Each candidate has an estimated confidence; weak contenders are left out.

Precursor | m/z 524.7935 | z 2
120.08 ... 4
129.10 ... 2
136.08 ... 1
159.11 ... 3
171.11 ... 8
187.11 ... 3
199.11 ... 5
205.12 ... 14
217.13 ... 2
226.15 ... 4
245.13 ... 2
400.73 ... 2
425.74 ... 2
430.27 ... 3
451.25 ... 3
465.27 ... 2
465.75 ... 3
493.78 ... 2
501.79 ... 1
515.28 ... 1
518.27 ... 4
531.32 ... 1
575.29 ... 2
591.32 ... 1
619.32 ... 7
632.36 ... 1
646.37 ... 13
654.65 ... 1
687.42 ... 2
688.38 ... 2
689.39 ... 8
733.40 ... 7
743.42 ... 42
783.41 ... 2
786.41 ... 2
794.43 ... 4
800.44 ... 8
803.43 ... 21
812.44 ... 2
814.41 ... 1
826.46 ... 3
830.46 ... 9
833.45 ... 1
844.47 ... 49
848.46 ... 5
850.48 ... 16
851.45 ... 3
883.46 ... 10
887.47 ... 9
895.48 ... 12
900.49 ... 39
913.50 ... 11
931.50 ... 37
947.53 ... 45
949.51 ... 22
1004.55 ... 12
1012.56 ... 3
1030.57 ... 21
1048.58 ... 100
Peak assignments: 205.12: y2, 430.27: y4, 531.32: y5, 687.42: y6, 850.48: y7, 425.74: y7^2, 947.53: y8, 199.11: b2, 518.27: b4, 619.32: b5, 844.47: b7, 931.50: b8, 187.11: y2-H2O, 833.45: y7-NH3, 465.27: y8-H2O^2, 465.75: y8-NH3^2, 826.46: b7-H2O, 171.11: a2, 591.32: a5, 1048.58: p, 743.42: internal PYRTPK, 136.08: imm(Y)
Candidate: TPYRTPKSV, 99%
Monoisotopic mass: 1047.5713 Da
Explained intensity: 58%
Protein match: Serine/threonine-protein kinase greatwall (MASTL, Q96GX5)
Location: 718-726
Measured neutral mass: 1047.572 Da

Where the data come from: In terms of species, the sample is from Homo sapiens. Recorded for this sample: strain: C1R.B*07:02; material: B-lymphoblastoid cells; genotype: transfected with HLA-B*07:02; treatment: uninfected; extract: HLA class I peptides immunopurified with W6/32 antibody; fraction: pool 7. Note that the peptides were measured with no protease digestion. MS used: Q Exactive.